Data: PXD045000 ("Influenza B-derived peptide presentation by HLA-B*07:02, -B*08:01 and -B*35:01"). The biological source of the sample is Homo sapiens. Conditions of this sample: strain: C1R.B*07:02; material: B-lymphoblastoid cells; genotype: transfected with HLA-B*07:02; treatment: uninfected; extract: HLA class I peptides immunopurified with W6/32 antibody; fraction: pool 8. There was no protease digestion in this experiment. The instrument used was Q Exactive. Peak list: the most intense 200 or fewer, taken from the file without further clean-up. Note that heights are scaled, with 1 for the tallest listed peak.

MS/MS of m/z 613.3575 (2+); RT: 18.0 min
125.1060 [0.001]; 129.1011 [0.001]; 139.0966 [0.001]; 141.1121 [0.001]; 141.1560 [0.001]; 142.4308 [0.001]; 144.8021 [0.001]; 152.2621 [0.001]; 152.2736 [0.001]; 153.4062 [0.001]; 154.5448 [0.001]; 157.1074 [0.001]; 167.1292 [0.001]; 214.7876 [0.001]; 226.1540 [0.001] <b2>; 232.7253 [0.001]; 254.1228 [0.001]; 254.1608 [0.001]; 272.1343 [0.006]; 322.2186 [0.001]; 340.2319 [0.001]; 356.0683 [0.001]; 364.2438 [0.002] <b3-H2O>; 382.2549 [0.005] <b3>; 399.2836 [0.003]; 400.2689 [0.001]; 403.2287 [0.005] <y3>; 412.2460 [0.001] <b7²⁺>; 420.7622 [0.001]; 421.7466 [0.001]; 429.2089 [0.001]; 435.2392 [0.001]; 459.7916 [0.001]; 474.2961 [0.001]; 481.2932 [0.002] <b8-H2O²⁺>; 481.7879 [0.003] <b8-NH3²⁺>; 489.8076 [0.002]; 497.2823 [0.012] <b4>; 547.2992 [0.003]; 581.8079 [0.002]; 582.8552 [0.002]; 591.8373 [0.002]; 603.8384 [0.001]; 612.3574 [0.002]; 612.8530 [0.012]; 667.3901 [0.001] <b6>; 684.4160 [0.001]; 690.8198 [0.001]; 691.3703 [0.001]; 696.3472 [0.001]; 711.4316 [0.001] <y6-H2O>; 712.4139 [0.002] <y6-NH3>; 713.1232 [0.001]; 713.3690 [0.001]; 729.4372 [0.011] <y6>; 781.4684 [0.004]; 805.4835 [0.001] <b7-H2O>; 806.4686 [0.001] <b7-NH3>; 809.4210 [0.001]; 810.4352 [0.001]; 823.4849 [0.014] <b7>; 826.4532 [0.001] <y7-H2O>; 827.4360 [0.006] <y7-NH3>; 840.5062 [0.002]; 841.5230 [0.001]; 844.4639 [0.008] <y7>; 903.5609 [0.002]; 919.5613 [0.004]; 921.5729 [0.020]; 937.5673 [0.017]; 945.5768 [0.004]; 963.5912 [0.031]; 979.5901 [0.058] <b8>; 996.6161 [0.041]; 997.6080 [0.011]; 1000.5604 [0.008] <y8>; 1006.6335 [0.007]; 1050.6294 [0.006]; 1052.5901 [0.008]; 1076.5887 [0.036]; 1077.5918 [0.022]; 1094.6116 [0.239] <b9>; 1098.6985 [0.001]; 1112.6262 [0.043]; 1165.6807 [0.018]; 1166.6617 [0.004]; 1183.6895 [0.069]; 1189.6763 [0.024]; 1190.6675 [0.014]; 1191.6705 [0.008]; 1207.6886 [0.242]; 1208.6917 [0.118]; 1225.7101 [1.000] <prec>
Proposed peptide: KPRDVARRDL (probable, 90%)
Calculated mass: 1224.7051 Da; Explained intensity: 63%; Bonds covered: 7 of 9; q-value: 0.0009; Taxon: Homo sapiens; Precursor neutral mass: 1224.700 Da